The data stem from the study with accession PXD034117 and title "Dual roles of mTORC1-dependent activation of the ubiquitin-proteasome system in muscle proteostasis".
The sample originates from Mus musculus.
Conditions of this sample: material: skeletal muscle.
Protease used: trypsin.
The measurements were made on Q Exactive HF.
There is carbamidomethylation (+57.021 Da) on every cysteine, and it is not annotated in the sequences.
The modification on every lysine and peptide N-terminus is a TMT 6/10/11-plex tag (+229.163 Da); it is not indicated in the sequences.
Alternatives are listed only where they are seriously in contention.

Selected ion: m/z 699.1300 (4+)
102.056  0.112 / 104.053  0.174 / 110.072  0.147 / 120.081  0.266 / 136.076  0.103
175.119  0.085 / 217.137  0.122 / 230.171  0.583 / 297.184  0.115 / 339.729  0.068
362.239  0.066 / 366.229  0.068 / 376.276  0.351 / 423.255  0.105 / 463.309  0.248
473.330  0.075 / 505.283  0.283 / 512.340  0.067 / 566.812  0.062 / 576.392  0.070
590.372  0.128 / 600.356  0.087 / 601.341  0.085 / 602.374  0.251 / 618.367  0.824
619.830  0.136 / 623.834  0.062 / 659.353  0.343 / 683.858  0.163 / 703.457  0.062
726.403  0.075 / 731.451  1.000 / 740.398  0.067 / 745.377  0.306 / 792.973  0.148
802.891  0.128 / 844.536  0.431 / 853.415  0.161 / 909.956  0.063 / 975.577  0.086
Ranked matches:
#1 STSIIIMLTDGDANTGESRPEK (prob. 90%)
Modifications: only the fixed ones
Chemical formula: C112[13C]8H203N29[15N]2O42S
Theoretical neutral mass: 2792.4632 Da
Precursor error: +9.9 ppm
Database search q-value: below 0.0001
Taxon: Mus musculus
Precursor neutral mass: 2792.491 Da
Fragment annotation:
102.056  0.112 "imm E" / 104.053  0.174 "imm M" / 110.072  0.147 "n/a" / 120.081  0.266 "n/a" / 136.076  0.103 "n/a"
175.119  0.085 "n/a" / 217.137  0.122 "n/a" / 230.171  0.583 "intact tag" / 297.184  0.115 "n/a" / 339.729  0.068 "n/a"
362.239  0.066 "n/a" / 366.229  0.068 "n/a" / 376.276  0.351 "y1" / 423.255  0.105 "y5++" / 463.309  0.248 "n/a"
473.330  0.075 "n/a" / 505.283  0.283 "b3" / 512.340  0.067 "n/a" / 566.812  0.062 "y8++" / 576.392  0.070 "n/a"
590.372  0.128 "a4" / 600.356  0.087 "b4-H2O" / 601.341  0.085 "n/a" / 602.374  0.251 "y3" / 618.367  0.824 "b4"
619.830  0.136 "n/a" / 623.834  0.062 "y9++" / 659.353  0.343 "y10++" / 683.858  0.163 "n/a" / 703.457  0.062 "a5"
726.403  0.075 "n/a" / 731.451  1.000 "b5" / 740.398  0.067 "n/a" / 745.377  0.306 "y12++" / 792.973  0.148 "n/a"
802.891  0.128 "y13++" / 844.536  0.431 "b6" / 853.415  0.161 "y14++" / 909.956  0.063 "y15++" / 975.577  0.086 "b7"